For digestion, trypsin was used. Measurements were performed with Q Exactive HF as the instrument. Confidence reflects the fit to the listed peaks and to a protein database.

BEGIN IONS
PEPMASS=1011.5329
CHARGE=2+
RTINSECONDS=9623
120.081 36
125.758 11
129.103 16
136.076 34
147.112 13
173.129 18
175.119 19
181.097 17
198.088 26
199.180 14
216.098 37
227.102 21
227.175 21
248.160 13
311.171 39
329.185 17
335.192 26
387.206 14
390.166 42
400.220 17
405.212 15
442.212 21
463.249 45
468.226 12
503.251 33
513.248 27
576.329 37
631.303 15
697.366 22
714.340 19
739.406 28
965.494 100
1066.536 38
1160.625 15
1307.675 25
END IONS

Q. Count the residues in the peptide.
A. Length: 19 residues.

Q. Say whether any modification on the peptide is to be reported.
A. No reportable modification.

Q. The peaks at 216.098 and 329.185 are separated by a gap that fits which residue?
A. Here the gap is 113.087, a match for leucine or isoleucine (L/I) with its residue mass of 113.084.

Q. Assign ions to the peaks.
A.
mz,ion
147.112,y1
248.160,y2
335.192,y3
463.249,y4
576.329,y5
739.406,y6
965.494,y8
1066.536,y9
1307.675,y11
216.098,b3
329.185,b4
129.103,y1-H2O
198.088,b3-H2O
311.171,b4-H2O
442.212,b5-H2O
513.248,b6-H2O
697.366,b8-H2O
199.180,int(LL-CO)
227.102,int(PE)
227.175,int(LL)
387.206,int(LMAA)
390.166,int(PEY)
405.212,int(YLQ)
503.251,int(PEYL)
631.303,int(PEYLQ)
136.076,Y immonium

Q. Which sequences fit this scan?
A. GASLMAALLQTPEYLQSTK
Estimated confidence: 99%

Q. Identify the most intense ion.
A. The peak at m/z 965.494 belongs to y8, i.e. the last 8 residues (PEYLQSTK), charge 1+.